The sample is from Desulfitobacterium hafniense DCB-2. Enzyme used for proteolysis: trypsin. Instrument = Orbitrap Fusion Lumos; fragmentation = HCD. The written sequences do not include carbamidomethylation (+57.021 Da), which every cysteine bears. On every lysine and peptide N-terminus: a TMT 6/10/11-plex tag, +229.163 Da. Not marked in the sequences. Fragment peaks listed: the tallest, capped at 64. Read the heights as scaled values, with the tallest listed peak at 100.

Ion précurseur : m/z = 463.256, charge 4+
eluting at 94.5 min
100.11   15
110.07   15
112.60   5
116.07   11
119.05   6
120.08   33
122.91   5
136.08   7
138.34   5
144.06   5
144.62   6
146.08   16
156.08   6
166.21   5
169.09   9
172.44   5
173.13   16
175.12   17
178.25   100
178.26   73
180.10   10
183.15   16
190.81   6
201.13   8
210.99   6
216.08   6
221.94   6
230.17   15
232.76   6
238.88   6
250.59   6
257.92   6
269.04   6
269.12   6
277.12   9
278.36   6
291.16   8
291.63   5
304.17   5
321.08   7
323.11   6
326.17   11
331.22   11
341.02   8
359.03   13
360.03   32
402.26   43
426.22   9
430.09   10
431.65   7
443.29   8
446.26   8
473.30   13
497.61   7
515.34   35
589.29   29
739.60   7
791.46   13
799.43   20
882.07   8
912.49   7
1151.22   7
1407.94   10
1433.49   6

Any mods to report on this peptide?
Yes, the peptide has oxidation on M7.

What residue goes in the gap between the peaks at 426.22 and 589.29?
Observed 163.07, residue mass 163.06, matched to tyrosine (Y).

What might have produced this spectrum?
TAIFEIM[+15.9949]PIYGGHR
Certainty: 99%
Other contenders: none in contention

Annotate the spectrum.
110.07: imm H; 120.08: imm F; 136.08: imm Y; 175.12: y1; 230.17: whole tag; 331.22: b1; 402.26: b2; 426.22: y4; 515.34: b3; 589.29: y5; 791.46: b5; 799.43: y7